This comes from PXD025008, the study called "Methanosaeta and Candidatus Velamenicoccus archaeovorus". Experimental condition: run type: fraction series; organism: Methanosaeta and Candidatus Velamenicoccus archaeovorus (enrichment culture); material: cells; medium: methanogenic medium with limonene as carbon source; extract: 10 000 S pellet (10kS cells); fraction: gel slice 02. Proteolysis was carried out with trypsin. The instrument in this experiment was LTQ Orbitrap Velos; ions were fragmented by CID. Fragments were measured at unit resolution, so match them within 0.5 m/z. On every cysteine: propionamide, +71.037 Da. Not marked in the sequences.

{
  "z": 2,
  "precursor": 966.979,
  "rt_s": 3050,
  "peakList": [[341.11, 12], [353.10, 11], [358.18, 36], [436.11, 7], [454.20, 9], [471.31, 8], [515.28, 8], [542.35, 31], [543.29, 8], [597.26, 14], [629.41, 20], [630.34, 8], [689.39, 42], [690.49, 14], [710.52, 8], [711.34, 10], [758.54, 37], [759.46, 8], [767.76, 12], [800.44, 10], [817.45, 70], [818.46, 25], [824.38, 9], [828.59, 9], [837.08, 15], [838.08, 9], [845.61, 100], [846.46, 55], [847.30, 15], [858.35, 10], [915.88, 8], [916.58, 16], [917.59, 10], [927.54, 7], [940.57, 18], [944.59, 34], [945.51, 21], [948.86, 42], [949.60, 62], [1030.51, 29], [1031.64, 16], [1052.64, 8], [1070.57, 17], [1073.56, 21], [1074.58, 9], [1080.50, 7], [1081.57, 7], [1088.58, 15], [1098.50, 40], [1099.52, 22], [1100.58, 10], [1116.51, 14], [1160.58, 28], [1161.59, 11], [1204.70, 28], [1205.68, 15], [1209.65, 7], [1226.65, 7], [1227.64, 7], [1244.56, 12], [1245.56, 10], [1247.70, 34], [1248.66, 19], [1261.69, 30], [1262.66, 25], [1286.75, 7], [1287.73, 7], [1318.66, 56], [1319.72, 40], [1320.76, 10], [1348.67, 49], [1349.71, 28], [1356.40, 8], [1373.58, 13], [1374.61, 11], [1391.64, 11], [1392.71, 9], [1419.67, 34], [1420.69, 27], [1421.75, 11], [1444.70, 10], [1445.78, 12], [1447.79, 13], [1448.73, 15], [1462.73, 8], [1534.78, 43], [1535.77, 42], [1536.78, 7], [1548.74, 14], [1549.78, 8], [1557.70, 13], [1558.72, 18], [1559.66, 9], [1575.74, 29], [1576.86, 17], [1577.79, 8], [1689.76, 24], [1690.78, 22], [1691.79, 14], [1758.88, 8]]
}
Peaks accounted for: 358.18 y3, 471.31 y4, 542.35 y5, 689.39 y6, 817.45 y7, 916.58 y8, 1030.51 y9, 1204.70 y10, 1261.69 y11, 1318.66 y12, 1419.67 y13, 710.52 y13^2, 1534.78 y14, 1690.78 y16, 1116.51 b11, 1244.56 b12, 1391.64 b13, 1462.73 b14, 1575.74 b15, 1689.76 b16, 800.44 y7-NH3, 597.26 b6-H2O, 711.34 b8-H2O, 1098.50 b11-H2O, 1226.65 b12-H2O, 1227.64 b12-NH3, 1373.58 b13-H2O, 1444.70 b14-H2O, 1557.70 b15-H2O, 1558.72 b15-NH3, 1758.88 a17, 543.29 y5+i, 690.49 y6+i, 818.46 y7+i, 917.59 y8+i, 1031.64 y9+i, 1099.52 b11-H2O+i, 1205.68 y10+i, 1245.56 b12+i, 1262.66 y11+i, 1319.72 y12+i, 1392.71 b13+i, 1420.69 y13+i, 1535.77 y14+i, 1559.66 b15-NH3+i, 1576.86 b15+i, 1691.79 y16+i
Candidate: EIGVDTGGCNVQFAINPK (0.99)
PTMs: only the fixed ones; Chemical formula: C83H133N23O28S; Calculated monoisotopic mass: 1931.9411 Da; Order not shown by the fragments: E1-I2, G3-V4, P17-K18